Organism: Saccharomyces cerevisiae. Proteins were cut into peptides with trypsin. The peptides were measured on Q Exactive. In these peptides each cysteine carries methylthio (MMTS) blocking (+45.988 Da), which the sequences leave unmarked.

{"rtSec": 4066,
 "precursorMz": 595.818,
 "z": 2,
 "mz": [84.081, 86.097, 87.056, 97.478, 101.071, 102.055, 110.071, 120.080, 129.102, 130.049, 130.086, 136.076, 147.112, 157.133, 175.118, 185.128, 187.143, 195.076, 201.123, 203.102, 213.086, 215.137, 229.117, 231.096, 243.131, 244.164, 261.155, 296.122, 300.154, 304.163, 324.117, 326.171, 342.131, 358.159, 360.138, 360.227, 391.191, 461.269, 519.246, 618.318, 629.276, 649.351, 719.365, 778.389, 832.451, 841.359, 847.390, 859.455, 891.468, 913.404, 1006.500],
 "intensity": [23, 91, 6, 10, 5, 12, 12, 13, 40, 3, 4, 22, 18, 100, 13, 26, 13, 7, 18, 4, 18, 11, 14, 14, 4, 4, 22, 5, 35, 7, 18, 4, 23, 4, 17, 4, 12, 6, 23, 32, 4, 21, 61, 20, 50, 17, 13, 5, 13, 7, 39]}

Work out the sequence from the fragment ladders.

The precursor appears at m/z 595.818 with charge 2+; its neutral mass is 1189.621 Da.

We read the y series from the C-terminus, starting from water plus a proton (19.018):
y1 147.112: +128.094 = K
y2 261.155: +114.043 = N
y3 360.227: +99.072 = V
y4 461.269: +101.042 = T
y6 649.351: +188.082 = a gap, perhaps S + T
y7 778.389: +129.038 = E
y8 891.468: +113.079 = L/I
y9 1006.500: +115.032 = D
Delta mass, final y ion to intact peptide (MH+): 184.13 = a gap, perhaps A + L/I

Reading the b ions from the N-terminus, with a proton (1.007) as the start:
b2 185.128: +184.121 = a gap, perhaps A + L/I
b3 300.154: +115.026 = D

Together the steps give <184.121>DLE<188.082>TVNK, with each open stretch written as its mass. Mass does not tell L from I, so L stands for either.

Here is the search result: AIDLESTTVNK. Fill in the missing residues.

184.121: AI, 184.121 by calculation
188.082: ST, 188.080 by calculation
The whole peptide comes to 1189.619 Da, against 1189.621 measured.

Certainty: 99%
Assignments:
immonium K-NH3 84.08
immonium L/I 86.10
immonium N 87.06
immonium E 102.06
y1-H2O 129.10
y1-NH3 130.09
y1 147.11
a2 157.13
b2 185.13
int(TV) 201.12
int(TT) 203.10
int(LE-CO) 215.14
int(ID) 229.12
int(LE) 243.13
y2 261.16
b3 300.15
int(DLE) 358.16
y3 360.23
y4 461.27
y6 649.35
y7 778.39
y8 891.47
y9 1006.50